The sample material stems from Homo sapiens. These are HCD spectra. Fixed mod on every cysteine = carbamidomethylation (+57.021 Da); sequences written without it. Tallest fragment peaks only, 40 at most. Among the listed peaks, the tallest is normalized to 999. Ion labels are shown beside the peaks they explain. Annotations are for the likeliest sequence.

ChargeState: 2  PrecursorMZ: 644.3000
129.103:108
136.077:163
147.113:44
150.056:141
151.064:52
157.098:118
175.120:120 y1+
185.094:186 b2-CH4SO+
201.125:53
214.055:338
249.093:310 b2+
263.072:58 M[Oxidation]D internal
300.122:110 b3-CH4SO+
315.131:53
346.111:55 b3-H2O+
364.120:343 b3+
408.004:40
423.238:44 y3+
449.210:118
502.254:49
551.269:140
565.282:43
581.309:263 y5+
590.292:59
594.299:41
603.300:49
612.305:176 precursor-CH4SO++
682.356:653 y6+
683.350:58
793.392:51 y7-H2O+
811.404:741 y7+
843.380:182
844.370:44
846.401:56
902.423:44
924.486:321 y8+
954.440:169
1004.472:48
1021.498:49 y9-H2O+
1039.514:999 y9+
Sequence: TM[Oxidation]DLETGTFTR (prob. 0.90)
Formula: C53H86N14O21S
Calculated mass: 1286.5813 Da
Share of listed intensity explained: 67%
Backbone bonds with an ion: 7 of 10
Order not fixed by the main ion series: T1-M2, G7-T8, F9-T10